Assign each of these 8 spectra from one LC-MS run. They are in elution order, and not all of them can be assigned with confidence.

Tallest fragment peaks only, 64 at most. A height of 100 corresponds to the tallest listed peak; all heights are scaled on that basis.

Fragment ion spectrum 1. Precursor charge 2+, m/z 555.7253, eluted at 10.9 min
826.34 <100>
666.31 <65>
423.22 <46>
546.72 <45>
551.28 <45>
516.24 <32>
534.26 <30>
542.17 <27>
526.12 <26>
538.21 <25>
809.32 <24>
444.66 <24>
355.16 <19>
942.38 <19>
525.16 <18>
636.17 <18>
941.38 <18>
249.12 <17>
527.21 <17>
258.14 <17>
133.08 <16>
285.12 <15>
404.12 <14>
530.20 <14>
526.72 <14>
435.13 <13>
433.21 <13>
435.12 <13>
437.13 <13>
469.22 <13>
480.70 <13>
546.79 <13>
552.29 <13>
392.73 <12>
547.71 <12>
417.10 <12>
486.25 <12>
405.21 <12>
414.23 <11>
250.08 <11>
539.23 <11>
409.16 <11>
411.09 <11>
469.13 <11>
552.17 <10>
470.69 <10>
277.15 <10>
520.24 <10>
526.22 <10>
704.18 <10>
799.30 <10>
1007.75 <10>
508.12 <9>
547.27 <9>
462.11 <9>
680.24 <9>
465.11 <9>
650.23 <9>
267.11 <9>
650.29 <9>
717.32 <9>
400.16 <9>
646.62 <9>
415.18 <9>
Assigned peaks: 423.22 is y3 | 551.28 is y4 | 666.31 is y5 | 826.34 is y6 | 470.69 is y7(2+) | 285.12 is b2 | 258.14 is y2-H2O | 405.21 is y3-H2O | 534.26 is y4-NH3 | 809.32 is y6-NH3 | 267.11 is b2-H2O | 542.17 is b4-H2O | 546.72 is precursor-H2O(2+) | 404.12 is int(C[Carbamidomethyl]DQ)
Possible sequences: {"[Acetyl]-QNC[Carbamidomethyl]DQFEK": 0.90}
Elemental formula: C45H67N13O18S | Measured neutral mass: 1109.436 Da

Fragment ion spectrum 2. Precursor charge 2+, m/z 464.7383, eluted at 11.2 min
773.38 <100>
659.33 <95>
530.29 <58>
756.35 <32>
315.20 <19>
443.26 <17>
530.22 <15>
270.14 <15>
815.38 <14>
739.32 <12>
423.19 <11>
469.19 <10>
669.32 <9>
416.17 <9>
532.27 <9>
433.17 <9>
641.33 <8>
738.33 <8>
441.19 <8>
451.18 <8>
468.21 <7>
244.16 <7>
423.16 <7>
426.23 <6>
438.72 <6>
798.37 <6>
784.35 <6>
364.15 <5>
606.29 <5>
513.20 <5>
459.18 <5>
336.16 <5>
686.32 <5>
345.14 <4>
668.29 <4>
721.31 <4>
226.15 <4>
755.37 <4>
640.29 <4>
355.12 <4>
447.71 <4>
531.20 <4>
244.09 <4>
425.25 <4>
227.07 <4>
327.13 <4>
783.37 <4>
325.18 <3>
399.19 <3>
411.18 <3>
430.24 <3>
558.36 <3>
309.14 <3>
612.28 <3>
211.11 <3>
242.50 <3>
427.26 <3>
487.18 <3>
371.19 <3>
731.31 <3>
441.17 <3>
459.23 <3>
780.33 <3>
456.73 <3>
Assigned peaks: 244.16 is y2 | 315.20 is y3 | 443.26 is y4 | 530.29 is y5 | 659.33 is y6 | 773.38 is y7 | 270.14 is b2 | 399.19 is b3 | 425.25 is y4-H2O | 426.23 is y4-NH3 | 641.33 is y6-H2O | 755.37 is y7-H2O | 756.35 is y7-NH3 | 468.21 is b4-H2O | 469.19 is b4-NH3 | 668.29 is b6-NH3 | 371.19 is a3 | 244.09 is int(NE) | 327.13 is int(ESQ-H2O) | 345.14 is int(ESQ) | 416.17 is int(ESQA) | 459.18 is int(NESQ)
Possible sequences: {"[Acetyl]-LNESQAPK": 0.85}
Elemental formula: C39H65N11O15 | Measured neutral mass: 927.462 Da

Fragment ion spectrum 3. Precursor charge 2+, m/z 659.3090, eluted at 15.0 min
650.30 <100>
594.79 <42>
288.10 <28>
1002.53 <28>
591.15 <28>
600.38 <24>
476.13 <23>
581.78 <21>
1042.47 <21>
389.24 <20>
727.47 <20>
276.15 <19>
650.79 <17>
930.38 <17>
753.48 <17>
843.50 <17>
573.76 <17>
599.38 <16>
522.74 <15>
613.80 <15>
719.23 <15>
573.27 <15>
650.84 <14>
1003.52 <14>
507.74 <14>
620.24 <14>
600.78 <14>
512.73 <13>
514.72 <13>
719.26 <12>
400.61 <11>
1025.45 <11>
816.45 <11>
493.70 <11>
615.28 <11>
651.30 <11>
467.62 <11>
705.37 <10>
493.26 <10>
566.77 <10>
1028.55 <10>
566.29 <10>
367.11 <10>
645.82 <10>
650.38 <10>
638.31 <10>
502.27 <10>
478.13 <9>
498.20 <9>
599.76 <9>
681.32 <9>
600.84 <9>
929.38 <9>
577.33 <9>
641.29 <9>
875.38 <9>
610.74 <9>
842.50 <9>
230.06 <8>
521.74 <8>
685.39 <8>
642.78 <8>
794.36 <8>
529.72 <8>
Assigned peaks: 276.15 is y2 | 389.24 is y3 | 599.38 is y5 | 727.47 is y6 | 842.50 is y7 | 1002.53 is y8 | 581.78 is y9(2+) | 476.13 is b3 | 591.15 is b4 | 719.26 is b5 | 929.38 is b7 | 1042.47 is b8 | 521.74 is b8(2+) | 573.27 is y9-NH3(2+) | 1025.45 is b8-NH3 | 512.73 is b8-H2O(2+) | 288.10 is a2 | 650.30 is precursor-H2O(2+) | 650.79 is precursor-NH3(2+)
Possible sequences: {"[Delta:H(2)C(2)]-EC[Carbamidomethyl]C[Carbamidomethyl]DKPLLEK": 0.85}
Measured neutral mass: 1316.603 Da

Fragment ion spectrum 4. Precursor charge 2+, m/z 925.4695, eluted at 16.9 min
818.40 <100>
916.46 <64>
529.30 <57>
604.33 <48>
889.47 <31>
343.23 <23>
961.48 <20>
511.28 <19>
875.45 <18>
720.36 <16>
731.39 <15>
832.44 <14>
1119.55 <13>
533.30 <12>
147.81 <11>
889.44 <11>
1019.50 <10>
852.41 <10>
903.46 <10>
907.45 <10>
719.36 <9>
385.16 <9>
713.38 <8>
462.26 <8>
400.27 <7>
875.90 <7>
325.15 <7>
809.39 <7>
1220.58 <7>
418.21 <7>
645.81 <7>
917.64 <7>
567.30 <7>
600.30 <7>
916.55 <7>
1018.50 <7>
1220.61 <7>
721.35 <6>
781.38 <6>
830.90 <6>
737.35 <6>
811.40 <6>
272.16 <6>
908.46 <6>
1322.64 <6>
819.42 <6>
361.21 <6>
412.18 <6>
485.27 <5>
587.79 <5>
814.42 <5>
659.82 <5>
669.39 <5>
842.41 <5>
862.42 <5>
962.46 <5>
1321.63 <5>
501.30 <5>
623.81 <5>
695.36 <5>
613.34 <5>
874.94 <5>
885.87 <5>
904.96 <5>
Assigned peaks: 361.21 is y3 | 462.26 is y4 | 533.30 is y5 | 604.33 is y6 | 719.36 is y7 | 889.47 is y9 | 1018.50 is y10 | 1119.55 is y11 | 1220.61 is y12 | 1321.63 is y13 | 818.40 is y16(2+) | 874.94 is y17(2+) | 343.23 is b3 | 529.30 is b5 | 731.39 is b7 | 832.44 is b8 | 961.48 is b9 | 623.81 is b12(2+) | 852.41 is b17(2+) | 272.16 is y2-H2O | 511.28 is b5-H2O | 713.38 is b7-H2O | 814.42 is b8-H2O | 501.30 is a5 | 916.46 is precursor-H2O(2+) | 1322.64 is y13 isotope
Possible sequences: {"TLKGETTTEAVDAATAE[Methyl]K": 0.90}
Elemental formula: C77H132N20O32 | Measured neutral mass: 1848.924 Da

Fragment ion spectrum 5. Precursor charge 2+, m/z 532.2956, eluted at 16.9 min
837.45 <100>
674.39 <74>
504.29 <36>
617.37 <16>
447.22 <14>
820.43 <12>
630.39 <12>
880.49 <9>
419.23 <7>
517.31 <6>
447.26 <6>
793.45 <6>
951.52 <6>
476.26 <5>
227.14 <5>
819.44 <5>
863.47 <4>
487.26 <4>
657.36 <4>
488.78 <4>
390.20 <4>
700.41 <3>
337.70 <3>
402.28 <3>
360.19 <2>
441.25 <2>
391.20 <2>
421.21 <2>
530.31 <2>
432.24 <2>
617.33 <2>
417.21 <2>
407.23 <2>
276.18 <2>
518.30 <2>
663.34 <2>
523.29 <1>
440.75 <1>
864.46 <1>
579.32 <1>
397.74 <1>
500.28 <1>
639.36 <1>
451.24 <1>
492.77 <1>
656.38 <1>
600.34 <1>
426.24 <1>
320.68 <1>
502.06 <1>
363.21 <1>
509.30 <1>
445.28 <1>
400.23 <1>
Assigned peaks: 447.26 is y4 | 504.29 is y5 | 617.37 is y6 | 674.39 is y7 | 337.70 is y7(2+) | 837.45 is y8 | 419.23 is y8(2+) | 227.14 is b2 | 390.20 is b3 | 447.22 is b4 | 617.33 is b6 | 487.26 is y5-NH3 | 600.34 is y6-NH3 | 656.38 is y7-H2O | 657.36 is y7-NH3 | 819.44 is y8-H2O | 820.43 is y8-NH3 | 523.29 is precursor-H2O(2+) | 391.20 is int(YGLG)
Possible sequences: {"[Delta:H(2)C(2)]-SLYGLGGSKR": 0.70}
Measured neutral mass: 1062.577 Da

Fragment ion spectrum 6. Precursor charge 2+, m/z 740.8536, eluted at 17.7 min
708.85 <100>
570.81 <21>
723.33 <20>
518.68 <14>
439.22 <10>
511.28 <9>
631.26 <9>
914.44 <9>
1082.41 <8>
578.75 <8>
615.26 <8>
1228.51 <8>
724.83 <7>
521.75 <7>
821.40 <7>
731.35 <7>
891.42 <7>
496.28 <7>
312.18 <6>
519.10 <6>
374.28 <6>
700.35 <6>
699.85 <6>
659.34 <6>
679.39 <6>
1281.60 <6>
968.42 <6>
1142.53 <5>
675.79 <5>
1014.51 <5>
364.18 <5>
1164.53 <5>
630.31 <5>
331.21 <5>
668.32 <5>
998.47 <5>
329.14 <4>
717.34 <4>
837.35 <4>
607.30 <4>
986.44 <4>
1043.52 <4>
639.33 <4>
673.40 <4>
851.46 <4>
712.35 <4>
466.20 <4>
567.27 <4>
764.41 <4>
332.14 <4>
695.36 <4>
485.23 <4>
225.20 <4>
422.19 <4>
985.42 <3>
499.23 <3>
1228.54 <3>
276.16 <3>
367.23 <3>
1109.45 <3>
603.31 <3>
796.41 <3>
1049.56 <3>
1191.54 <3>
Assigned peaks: 276.16 is y2 | 439.22 is y3 | 567.27 is y4 | 1228.54 is y9 | 367.23 is b3 | 496.28 is b4 | 914.44 is b7 | 521.75 is b8(2+) | 422.19 is y3-NH3 | 968.42 is y7-NH3 | 1164.53 is y9-CH4SO | 225.20 is a2 | 708.85 is precursor-CH4SO(2+)
Possible sequences: {"[Delta:H(2)C(2)]-ILNEM[Oxidation]RDQYEK": 0.40}
Measured neutral mass: 1479.693 Da

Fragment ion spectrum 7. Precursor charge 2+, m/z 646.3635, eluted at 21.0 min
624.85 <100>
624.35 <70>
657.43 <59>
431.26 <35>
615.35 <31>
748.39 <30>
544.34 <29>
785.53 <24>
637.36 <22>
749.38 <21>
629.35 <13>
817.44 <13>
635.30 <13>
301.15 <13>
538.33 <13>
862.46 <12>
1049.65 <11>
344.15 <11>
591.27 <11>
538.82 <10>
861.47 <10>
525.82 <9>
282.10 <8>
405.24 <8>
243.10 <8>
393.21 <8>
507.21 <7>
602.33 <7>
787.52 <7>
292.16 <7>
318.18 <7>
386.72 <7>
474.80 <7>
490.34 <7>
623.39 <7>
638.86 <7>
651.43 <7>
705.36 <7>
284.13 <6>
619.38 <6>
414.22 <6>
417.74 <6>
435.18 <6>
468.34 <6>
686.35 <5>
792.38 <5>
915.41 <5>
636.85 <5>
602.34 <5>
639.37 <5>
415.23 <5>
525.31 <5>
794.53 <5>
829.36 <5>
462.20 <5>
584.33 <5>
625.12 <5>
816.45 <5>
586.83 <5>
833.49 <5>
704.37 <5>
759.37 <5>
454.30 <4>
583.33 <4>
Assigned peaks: 318.18 is y3 | 431.26 is y4 | 544.34 is y5 | 657.43 is y6 | 785.53 is y7 | 474.80 is y8(2+) | 1049.65 is y9 | 525.31 is y9(2+) | 243.10 is b2 | 344.15 is b3 | 507.21 is b4 | 635.30 is b5 | 748.39 is b6 | 861.47 is b7 | 301.15 is y3-NH3 | 637.36 is precursor-H2O(2+) | 454.30 is int(LILN)
Possible sequences: {"[Delta:H(2)C(2)]-TDTYKLILNGK": 0.85}
Measured neutral mass: 1290.712 Da

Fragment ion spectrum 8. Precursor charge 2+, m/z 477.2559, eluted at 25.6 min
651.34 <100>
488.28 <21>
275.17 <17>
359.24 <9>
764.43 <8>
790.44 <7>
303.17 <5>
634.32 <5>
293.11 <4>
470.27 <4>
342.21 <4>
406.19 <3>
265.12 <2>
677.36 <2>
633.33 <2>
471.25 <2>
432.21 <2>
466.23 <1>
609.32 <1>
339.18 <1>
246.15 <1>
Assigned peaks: 246.15 is y2 | 359.24 is y3 | 488.28 is y4 | 651.34 is y5 | 764.43 is y6 | 303.17 is b2 | 466.23 is b3 | 342.21 is y3-NH3 | 470.27 is y4-H2O | 471.25 is y4-NH3 | 633.33 is y5-H2O | 634.32 is y5-NH3 | 275.17 is a2 | 265.12 is int(YE-CO) | 293.11 is int(YE) | 406.19 is int(LYE)
Possible sequences: {"[Delta:H(2)C(2)]-YLYEIAR": 0.85}
Measured neutral mass: 952.497 Da

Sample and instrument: Sample source (organism): Homo sapiens. Experimental condition: strain: HIEC-6; treatment: anti-Golm1 (GP73) antibody pull-down; extract: immunoprecipitation. The digest was prepared with trypsin. Which instrument? Bruker Daltonics timsTOF series.